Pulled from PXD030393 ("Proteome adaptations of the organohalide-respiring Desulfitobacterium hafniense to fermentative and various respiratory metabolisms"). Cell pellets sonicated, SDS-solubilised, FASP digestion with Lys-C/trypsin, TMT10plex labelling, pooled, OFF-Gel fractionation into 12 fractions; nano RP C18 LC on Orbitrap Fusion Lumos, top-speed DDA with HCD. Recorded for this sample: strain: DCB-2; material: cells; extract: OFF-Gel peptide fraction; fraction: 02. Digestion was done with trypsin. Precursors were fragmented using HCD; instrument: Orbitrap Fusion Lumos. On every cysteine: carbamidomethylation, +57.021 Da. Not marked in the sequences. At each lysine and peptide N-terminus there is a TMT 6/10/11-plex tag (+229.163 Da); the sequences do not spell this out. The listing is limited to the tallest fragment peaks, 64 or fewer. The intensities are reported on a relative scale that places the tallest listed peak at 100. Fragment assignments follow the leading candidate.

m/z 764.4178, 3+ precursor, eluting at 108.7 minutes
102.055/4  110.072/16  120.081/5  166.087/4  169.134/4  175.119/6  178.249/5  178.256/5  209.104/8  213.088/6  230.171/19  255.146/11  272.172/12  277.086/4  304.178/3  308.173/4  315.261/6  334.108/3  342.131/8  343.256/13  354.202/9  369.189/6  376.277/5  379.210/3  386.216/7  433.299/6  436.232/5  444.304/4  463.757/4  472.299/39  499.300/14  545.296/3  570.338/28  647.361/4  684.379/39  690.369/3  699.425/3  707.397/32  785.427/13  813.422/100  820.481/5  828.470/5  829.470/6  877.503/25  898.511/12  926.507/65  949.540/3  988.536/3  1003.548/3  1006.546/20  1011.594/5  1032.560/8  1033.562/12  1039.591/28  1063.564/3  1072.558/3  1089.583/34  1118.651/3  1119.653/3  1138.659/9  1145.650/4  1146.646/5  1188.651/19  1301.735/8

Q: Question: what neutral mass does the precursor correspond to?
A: Result 2290.232 Da; calc: (m/z − 1.00728) × 3.

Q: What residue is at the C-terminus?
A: R, that is, arginine.

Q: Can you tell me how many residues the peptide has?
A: Its length is 18 residues.

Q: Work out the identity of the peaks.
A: 175.119 y_1+ +R; 272.172 y_2+ +P; 386.216 y_3+ +N; 499.300 y_4+ +L; 570.338 y_5+ +A; 707.397 y_6+ +H; 354.202 y_6++; 820.481 y_7+ +I; 877.503 y_8+ +G; 1006.546 y_9+ +E; 343.256 b_1+ +L; 472.299 b_2+ +E; 684.379 b_4+ +PD; 813.422 b_5+ +E; 926.507 b_6+ +I; 1039.591 b_7+ +L; 1138.659 b_8+ +V; 255.146 y_2-NH3+; 369.189 y_3-NH3+; 690.369 y_6-NH3+; 988.536 y_9-H2O+; 1089.583 y_10-CH4SO+; 1188.651 y_11-CH4SO+; 1301.735 y_12-CH4SO+; 315.261 a_1+; 444.304 a_2+; 785.427 a_5+; 898.511 a_6+; 1011.594 a_7+; 209.104 internal HA; 213.088 internal PD; 277.086 internal M[+15.9949]E; 308.173 internal GIH; 334.108 internal M[+15.9949]EG; 342.131 internal EPD; 379.210 internal GIHA; 436.232 internal HALN; 102.055 imm E; 110.072 imm H; 230.171 whole tag

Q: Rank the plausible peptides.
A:
1. LEPDEILVM[+15.9949]EGIHALNPR | high

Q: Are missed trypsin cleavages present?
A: No, none.

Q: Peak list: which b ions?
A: b1, b2, b4, b5, b6, b7 and b8.